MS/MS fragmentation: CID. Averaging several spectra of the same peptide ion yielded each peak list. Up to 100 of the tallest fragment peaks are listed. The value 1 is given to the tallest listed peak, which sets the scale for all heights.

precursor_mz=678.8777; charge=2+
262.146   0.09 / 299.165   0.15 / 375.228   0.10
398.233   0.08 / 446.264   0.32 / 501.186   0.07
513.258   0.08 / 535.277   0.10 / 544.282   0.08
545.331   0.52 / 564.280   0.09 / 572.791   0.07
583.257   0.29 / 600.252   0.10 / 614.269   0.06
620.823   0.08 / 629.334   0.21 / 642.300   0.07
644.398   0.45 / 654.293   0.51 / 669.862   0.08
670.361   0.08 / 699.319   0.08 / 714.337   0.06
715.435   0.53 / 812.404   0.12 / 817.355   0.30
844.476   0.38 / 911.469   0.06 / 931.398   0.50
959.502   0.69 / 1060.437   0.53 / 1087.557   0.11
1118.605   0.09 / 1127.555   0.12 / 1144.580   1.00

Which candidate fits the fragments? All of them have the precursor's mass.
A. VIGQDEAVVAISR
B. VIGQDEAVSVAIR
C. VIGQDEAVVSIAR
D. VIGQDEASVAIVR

Answer: A

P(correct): 99%
Explained peaks:
mz,ion
262.146,y2
375.228,y3
446.264,y4
545.331,y5
644.398,y6
715.435,y7
844.476,y8
959.502,y9
1087.557,y10
544.282,y10²⁺
1144.580,y11
572.791,y11²⁺
629.334,y12²⁺
398.233,b4
513.258,b5
642.300,b6
812.404,b8
911.469,b9
535.277,y10-H2O²⁺
1127.555,y11-NH3
564.280,y11-NH3²⁺
620.823,y12-NH3²⁺
669.862,precursor-H2O²⁺
299.165,internal IGQ
670.361,precursor-H2O²⁺ 13C